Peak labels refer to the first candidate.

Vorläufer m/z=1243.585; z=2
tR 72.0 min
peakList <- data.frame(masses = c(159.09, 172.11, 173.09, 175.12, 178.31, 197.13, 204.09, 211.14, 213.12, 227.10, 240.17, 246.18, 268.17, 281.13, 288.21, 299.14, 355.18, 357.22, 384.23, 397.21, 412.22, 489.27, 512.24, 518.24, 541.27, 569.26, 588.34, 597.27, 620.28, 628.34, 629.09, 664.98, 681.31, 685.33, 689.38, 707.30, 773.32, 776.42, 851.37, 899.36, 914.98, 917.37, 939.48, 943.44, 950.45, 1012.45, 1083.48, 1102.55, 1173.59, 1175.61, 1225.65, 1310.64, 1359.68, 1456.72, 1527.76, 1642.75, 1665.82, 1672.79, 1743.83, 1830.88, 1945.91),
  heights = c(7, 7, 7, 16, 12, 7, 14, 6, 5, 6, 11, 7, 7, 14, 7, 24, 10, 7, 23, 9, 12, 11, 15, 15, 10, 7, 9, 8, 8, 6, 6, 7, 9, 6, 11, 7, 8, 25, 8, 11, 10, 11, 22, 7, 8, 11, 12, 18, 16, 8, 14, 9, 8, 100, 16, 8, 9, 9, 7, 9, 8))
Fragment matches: {"159.09": "immonium W", "211.14": "internal IP", "246.18": "y2", "268.17": "internal PGI", "281.13": "b4-H2O", "299.14": "b4", "355.18": "internal PWA", "357.22": "y3-NH3", "384.23": "a5", "397.21": "internal PGIE", "412.22": "b5", "489.27": "y4", "512.24": "internal PGIED", "518.24": "internal PWAY", "541.27": "b6", "588.34": "y5", "681.31": "internal PWAYY", "689.38": "y6", "776.42": "y7", "899.36": "b10-H2O", "917.37": "b10", "939.48": "y8", "1012.45": "b11-H2O", "1102.55": "y9", "1173.59": "y10", "1359.68": "y11", "1456.72": "y12", "1672.79": "y14", "1743.83": "y15", "1830.88": "y16", "1945.91": "y17"}
Peptide candidates:
- SGPGIEDSACIPWAYYSTVDQVK [almost certain, 99%]
PTMs: none
Elemental formula: C111H164N26O37S
Theoretical neutral mass: 2485.1471 Da
Intensity explained: 64%
Backbone bonds with an ion: 17 of 22
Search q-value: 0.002
Protein's organism: Zalophus californianus
Observed mass: 2485.155 Da
Order not fixed by the main ion series: S1-G4, D20-Q21, V22-K23

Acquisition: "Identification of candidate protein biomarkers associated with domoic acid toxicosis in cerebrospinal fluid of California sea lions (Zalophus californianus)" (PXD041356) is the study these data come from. Species of origin: Zalophus californianus. Digestion of the proteins employed trypsin. The measurements were made on Orbitrap Fusion Lumos.